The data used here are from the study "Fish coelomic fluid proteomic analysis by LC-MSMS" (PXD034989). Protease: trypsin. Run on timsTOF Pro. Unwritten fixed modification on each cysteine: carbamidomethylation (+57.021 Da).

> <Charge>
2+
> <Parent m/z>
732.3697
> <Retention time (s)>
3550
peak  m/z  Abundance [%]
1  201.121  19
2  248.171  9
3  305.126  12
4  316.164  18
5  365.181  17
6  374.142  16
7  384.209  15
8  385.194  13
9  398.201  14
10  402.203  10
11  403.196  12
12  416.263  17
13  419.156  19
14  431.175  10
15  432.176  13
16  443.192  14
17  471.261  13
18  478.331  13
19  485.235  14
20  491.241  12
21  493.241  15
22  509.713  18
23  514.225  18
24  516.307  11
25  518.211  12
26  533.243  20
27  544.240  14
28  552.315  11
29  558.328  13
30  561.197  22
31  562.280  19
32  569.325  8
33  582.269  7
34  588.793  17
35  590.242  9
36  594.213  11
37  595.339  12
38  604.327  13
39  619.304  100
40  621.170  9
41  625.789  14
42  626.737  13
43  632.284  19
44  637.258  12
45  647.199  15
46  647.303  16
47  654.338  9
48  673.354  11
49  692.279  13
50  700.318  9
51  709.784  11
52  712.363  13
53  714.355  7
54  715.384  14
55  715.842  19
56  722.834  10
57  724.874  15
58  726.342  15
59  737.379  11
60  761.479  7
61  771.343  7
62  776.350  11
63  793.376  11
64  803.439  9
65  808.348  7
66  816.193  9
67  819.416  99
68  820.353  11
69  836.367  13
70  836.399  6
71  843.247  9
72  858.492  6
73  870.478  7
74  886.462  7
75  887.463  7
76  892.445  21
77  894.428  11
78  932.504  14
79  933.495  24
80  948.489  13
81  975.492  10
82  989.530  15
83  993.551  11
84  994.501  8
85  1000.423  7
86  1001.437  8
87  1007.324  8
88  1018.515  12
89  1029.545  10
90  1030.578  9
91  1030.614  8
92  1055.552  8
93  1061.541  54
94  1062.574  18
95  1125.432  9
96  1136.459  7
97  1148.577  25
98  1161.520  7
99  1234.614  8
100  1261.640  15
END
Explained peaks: {"y5": 491.24, "y6": 562.28, "y7": 619.30, "y9": 819.42, "y10": 932.50, "y11": 1061.54, "y12": 1148.58, "y13": 1261.64, "b3": 316.16, "b4": 403.20, "b4-H2O": 385.19, "b5-H2O": 514.23, "b7-H2O": 714.36}
Call: MALSELSLGAGGETK (almost certain, 99%)
Mods: none; Elemental formula: C61H106N16O23S; Share of listed intensity explained: 28%; Backbone bonds with an ion: 8 of 14; Measured neutral mass: 1462.725 Da; Order not shown by the fragments: M1-A2, S7-L8, G11-K15